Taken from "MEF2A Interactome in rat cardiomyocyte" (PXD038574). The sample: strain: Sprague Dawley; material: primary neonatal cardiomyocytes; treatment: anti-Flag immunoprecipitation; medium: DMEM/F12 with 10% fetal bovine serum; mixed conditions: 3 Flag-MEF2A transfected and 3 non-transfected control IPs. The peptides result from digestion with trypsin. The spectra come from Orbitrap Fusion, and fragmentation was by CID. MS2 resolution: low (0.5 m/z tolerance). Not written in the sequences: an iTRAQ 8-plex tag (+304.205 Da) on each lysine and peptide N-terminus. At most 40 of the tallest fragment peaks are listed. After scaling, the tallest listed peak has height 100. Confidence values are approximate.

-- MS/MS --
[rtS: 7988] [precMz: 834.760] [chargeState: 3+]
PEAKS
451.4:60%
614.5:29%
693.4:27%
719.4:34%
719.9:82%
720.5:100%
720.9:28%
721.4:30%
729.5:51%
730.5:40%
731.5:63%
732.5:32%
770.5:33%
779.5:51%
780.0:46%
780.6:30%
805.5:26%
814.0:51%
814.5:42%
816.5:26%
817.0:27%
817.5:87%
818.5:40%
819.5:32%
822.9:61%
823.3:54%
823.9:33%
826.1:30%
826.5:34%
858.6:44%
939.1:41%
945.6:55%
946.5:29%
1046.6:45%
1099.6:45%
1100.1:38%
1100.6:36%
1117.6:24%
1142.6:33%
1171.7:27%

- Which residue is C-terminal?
  The residue is lysine (K).

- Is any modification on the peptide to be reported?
  No modification to report.

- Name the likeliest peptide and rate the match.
  MATYLTGELTATSEDYK, confident

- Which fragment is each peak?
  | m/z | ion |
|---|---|
| 451.4 | y1 |
| 614.5 | y2 |
| 729.5 | y3 |
| 858.6 | y4 |
| 945.6 | y5 |
| 1046.6 | y6 |
| 1117.6 | y7 |
| 1171.7 | b8 |
| 693.4 | b10²⁺ |
| 779.5 | b12²⁺ |
| 823.3 | b13²⁺ |
| 719.9 | b11-H2O²⁺ |
| 770.5 | b12-H2O²⁺ |
| 814.0 | b13-H2O²⁺ |
| 946.5 | y5 isotope |